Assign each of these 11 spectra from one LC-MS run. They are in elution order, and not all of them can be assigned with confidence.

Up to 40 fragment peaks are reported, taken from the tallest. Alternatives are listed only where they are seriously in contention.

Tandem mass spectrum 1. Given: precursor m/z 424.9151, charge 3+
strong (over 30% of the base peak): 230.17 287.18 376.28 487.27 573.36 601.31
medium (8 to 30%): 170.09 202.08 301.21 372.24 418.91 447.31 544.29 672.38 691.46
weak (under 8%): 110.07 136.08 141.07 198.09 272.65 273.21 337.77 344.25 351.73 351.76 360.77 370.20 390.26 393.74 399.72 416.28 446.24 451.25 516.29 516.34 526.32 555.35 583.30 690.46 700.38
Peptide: (+229.16)-EQNVNT(-18.01)K(+229.16), 80%; or something unlisted, 20%
Fragment annotation: int. NT(-18.01)-CO at 170.09, int. NT(-18.01) at 198.09, cleaved tag at 230.17, y3²⁺ at 287.18, y1 at 376.28, y5²⁺ at 393.74, p-H2O³⁺ at 418.91, b2 at 487.27, y3 at 573.36, b3-H2O at 583.30, b3 at 601.31, a4 at 672.38, b4 at 700.38

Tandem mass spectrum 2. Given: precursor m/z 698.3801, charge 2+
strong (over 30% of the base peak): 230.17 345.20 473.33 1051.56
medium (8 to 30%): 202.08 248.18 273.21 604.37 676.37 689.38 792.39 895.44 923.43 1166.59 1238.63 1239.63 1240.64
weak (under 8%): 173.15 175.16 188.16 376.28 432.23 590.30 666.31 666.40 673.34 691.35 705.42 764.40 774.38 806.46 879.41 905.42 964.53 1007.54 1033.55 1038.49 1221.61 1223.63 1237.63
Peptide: (+229.16)-N(+0.98)SGTTTMPK(+229.16), 99%
Precursor mass error: -1.8 ppm
Explained intensity: 72%
Bonds covered: 7 of 8
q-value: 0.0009
Protein: Dipeptidyl-peptidase (EU348_18435, A0A411DRR5)
Fragment annotation: cleaved tag at 230.17, b1 at 345.20, y1 at 376.28, b2 at 432.23, y2 at 473.33, b4 at 590.30, y3 at 604.37, b5-H2O at 673.34, p-H2O²⁺ at 689.38, b5 at 691.35, y4 at 705.42, a6 at 764.40, b6-H2O at 774.38, b6 at 792.39, y5 at 806.46, a7 at 895.44, b7-H2O at 905.42, b7 at 923.43, y7 at 964.53, y8-H2O at 1033.55, y8 at 1051.56

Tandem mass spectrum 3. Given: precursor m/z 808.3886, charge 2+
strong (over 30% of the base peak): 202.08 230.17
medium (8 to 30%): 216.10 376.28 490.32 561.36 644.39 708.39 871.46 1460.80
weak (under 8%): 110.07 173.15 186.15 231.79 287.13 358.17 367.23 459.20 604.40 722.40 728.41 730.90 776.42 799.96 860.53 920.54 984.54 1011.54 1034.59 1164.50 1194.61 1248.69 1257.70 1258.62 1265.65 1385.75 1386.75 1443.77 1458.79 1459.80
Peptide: NTAAC(+57.02)NLYM(+15.99)ANK(+229.16), 99%
Precursor mass error: -4.4 ppm
Explained intensity: 43%
Bonds covered: 9 of 11
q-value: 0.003
Fragment annotation: b2 at 216.10, cleaved tag at 230.17, b3 at 287.13, b4 at 358.17, y1 at 376.28, int. AC(+57.02)NL at 459.20, y2 at 490.32, y3 at 561.36, y4-CH4SO at 644.39, y4 at 708.39, y5 at 871.46, y6-CH4SO at 920.54, y6 at 984.54, y7-CH4SO at 1034.59, y8-CH4SO at 1194.61, y8 at 1258.62, y9-CH4SO at 1265.65

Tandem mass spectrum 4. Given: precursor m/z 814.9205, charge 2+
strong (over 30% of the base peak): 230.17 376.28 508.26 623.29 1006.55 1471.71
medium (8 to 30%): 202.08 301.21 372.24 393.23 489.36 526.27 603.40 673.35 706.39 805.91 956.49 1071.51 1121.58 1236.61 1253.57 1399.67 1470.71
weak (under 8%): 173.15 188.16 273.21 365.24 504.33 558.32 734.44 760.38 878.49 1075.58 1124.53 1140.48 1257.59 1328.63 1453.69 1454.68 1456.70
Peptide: (+229.16)-YDN(+0.98)GAGSMNLK(+229.16), 99%
Precursor mass error: -1.0 ppm
Explained intensity: 62%
Bonds covered: 8 of 10
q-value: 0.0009
Protein: Vgr family protein (AOB46_10625, A0A0N0IWC2)
Fragment annotation: cleaved tag at 230.17, a1 at 365.24, y1 at 376.28, b1 at 393.23, y2 at 489.36, b2 at 508.26, y3 at 603.40, b3 at 623.29, y4 at 734.44, p-H2O²⁺ at 805.91, y6 at 878.49, y8 at 1006.55, y9 at 1121.58, b9 at 1140.48, y10 at 1236.61, b10 at 1253.57

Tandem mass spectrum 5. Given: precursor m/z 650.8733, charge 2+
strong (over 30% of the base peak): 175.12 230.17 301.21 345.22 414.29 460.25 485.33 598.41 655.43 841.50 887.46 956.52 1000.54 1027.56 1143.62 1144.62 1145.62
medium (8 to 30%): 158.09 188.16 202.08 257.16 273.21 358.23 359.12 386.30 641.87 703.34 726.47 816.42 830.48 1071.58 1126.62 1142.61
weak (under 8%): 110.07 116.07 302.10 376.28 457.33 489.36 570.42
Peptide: (+229.16)-ALAIGAN(+0.98)DAVR, 99%
Precursor mass error: -2.2 ppm
Explained intensity: 77%
Bonds covered: 10 of 10
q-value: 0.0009
Fragment annotation: y1-NH3 at 158.09, y1 at 175.12, cleaved tag at 230.17, y2-NH3 at 257.16, a1 at 273.21, b1 at 301.21, int. AN(+0.98)D at 302.10, y3 at 345.22, int. GAN(+0.98)D at 359.12, a2 at 386.30, b2 at 414.29, a3 at 457.33, y4 at 460.25, b3 at 485.33, a4 at 570.42, b4 at 598.41, p-H2O²⁺ at 641.87, b5 at 655.43, y7 at 703.34, b6 at 726.47, y8 at 816.42, b7 at 841.50, y9 at 887.46, b8 at 956.52, y10 at 1000.54, b9 at 1027.56

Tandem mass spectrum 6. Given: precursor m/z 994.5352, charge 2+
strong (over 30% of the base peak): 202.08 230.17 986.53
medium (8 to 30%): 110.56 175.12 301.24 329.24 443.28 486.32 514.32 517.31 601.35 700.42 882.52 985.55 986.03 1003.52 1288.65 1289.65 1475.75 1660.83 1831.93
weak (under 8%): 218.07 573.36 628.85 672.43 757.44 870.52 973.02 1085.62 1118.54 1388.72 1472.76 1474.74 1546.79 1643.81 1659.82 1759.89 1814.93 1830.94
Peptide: (+229.16)-VNASVGLDVNGSEATAVR, 99%
Precursor mass error: +1.1 ppm
Explained intensity: 58%
Bonds covered: 10 of 17
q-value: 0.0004
Fragment annotation: y1 at 175.12, cleaved tag at 230.17, a1 at 301.24, b1 at 329.24, b2 at 443.28, a3 at 486.32, b3 at 514.32, y5 at 517.31, a4 at 573.36, b4 at 601.35, a5 at 672.43, b5 at 700.42, b6 at 757.44, b7 at 870.52, b8 at 985.55, p-NH3²⁺ at 986.03, p-NH3²⁺ iso1 at 986.53, y10 at 1003.52, y11 at 1118.54, y13 at 1288.65, y15 at 1474.74, y17 at 1659.82

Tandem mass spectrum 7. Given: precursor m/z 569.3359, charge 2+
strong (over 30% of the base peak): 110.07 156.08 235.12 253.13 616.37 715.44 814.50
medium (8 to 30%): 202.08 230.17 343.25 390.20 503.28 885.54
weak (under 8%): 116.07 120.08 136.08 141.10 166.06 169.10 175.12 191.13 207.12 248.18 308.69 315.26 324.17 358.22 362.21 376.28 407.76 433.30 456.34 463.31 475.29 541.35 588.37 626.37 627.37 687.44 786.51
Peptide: (+229.16)-C(+57.02)ILVVAPH, 99%
Precursor mass error: -0.6 ppm
Explained intensity: 82%
Bonds covered: 7 of 7
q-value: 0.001
Fragment annotation: H immonium at 110.07, int. AP-CO at 141.10, y1 at 156.08, int. AP at 169.10, cleaved tag at 230.17, y2-H2O at 235.12, y2 at 253.13, y3 at 324.17, a1 at 362.21, b1 at 390.20, a2 at 475.29, b2 at 503.28, a3 at 588.37, b3 at 616.37, a4 at 687.44, b4 at 715.44, a5 at 786.51, b5 at 814.50, b6 at 885.54

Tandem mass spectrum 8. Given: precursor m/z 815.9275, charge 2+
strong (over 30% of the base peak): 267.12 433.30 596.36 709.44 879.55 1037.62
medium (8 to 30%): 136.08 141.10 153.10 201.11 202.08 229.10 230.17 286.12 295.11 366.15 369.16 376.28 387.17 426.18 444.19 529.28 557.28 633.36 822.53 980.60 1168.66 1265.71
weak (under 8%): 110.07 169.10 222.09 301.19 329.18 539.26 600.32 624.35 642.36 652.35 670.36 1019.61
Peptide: MYAPMGTGILYGK(+229.16), 99%
Precursor mass error: -3.5 ppm
Explained intensity: 87%
Bonds covered: 11 of 12
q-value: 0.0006
Fragment annotation: Y immonium at 136.08, int. AP-CO at 141.10, int. AP at 169.10, int. PM-CO at 201.11, int. PM at 229.10, cleaved tag at 230.17, a2 at 267.12, int. PMG at 286.12, b2 at 295.11, int. GTGI at 329.18, b3 at 366.15, y1 at 376.28, int. PMGT at 387.17, y2 at 433.30, int. PMGTG at 444.19, int. PMGTGI at 557.28, y3 at 596.36, y10-H2O²⁺ at 624.35, y10²⁺ at 633.36, y4 at 709.44, y5 at 822.53, y6 at 879.55, y7 at 980.60, y8-H2O at 1019.61, y8 at 1037.62, y9 at 1168.66, y10 at 1265.71

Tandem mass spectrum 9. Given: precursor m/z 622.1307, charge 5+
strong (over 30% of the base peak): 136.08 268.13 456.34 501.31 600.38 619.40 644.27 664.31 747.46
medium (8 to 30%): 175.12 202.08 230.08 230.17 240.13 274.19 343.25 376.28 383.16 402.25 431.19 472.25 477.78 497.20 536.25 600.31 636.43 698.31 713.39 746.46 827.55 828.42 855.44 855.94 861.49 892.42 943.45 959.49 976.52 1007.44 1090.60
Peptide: (+229.16)-GFLHLYNGQEAIPAGFTHAM(+15.99)DLTK(+229.16) with an M+1 precursor, 35%; or (+229.16)-MPFAQGIDM(+15.99)AHNRLQELFRETK(+229.16), 5%; or something unlisted, 60%
More than one peptide fits the precursor and some of the fragments.
Fragment annotation for the first candidate: Y immonium at 136.08, cleaved tag at 230.17, y1 at 376.28

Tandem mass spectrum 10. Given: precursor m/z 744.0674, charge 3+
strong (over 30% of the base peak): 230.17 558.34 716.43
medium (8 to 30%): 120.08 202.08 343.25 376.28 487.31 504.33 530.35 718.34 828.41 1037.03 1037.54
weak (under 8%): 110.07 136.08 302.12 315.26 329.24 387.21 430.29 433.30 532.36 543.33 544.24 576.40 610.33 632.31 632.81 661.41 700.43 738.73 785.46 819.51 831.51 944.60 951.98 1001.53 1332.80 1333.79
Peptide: (+229.16)-MDNQPYGNLFTTIQK(+229.16) with an M+2 precursor, 80%; or something unlisted, 20%
Fragment annotation: F immonium at 120.08, Y immonium at 136.08, cleaved tag at 230.17, y1 at 376.28, y2-NH3 at 487.31, y2 at 504.33, b4 at 718.34, y5 at 819.51

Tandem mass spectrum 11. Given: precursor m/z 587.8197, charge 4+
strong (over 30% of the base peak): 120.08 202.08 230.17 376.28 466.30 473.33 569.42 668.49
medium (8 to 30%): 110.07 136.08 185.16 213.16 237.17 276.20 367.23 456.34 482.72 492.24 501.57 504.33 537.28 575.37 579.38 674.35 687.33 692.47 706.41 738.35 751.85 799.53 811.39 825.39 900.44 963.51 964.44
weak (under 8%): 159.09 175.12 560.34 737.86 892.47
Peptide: (+229.16)-HVILLDDEGNEFILPK(+229.16) plus a calcium ion in place of two protons (+37.947 Da), site not determined, 90%
Fragment annotation: H immonium at 110.07, F immonium at 120.08, int. VI-CO at 185.16, int. VI at 213.16, cleaved tag at 230.17, y2²⁺ at 237.17, b1 at 367.23, y1 at 376.28, b2 at 466.30, y2 at 473.33, b3 at 579.38, b10²⁺ at 687.33, b4 at 692.47, b11²⁺ at 751.85, b12²⁺ at 825.39

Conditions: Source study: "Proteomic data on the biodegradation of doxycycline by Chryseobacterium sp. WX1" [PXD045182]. Species: Chryseobacterium sp. P567. The sample: strain: WX1; material: cells; time: 24 h; medium: doxycycline degradation medium. Protein digestion was performed with trypsin. The measurements used Orbitrap Exploris 480 as the mass spectrometer and HCD for fragmentation.